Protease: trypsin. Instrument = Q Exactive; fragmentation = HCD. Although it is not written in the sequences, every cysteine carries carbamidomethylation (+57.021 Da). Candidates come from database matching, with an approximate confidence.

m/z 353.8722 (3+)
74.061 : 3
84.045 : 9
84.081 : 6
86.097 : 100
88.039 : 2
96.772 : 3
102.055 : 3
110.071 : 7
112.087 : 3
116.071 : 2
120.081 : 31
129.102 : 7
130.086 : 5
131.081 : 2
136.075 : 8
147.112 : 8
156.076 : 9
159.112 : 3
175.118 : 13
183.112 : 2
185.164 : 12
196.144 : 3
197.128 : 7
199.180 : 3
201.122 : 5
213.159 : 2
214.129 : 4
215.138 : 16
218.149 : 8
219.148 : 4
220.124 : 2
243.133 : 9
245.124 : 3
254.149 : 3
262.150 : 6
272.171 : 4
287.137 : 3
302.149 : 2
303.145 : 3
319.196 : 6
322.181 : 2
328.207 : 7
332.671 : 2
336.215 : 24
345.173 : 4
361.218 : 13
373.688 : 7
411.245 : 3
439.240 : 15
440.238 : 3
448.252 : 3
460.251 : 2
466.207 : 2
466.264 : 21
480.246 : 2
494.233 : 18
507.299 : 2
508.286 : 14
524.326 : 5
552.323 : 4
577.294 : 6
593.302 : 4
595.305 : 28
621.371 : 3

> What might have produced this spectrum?
RGPQLFVSR
Estimated probability: 0.99

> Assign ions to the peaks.
175.118 (y1 +R) | 262.150 (y2 +S) | 361.218 (y3 +V) | 508.286 (y4 +F) | 621.371 (y5 +L) | 214.129 (b2 +RG) | 439.240 (b4 +PQ) | 220.124 (b4²⁺) | 552.323 (b5 +L) | 245.124 (y2-NH3) | 411.245 (a4) | 524.326 (a5) | 84.045 (imm(Q-NH3)) | 86.097 (imm(L/I)) | 112.087 (imm(R-NH3)) | 120.081 (imm(F))

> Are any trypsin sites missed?
The missed-cleavage count is 1, with no cut after R1.

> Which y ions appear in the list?
y1, y2, y3, y4 and y5.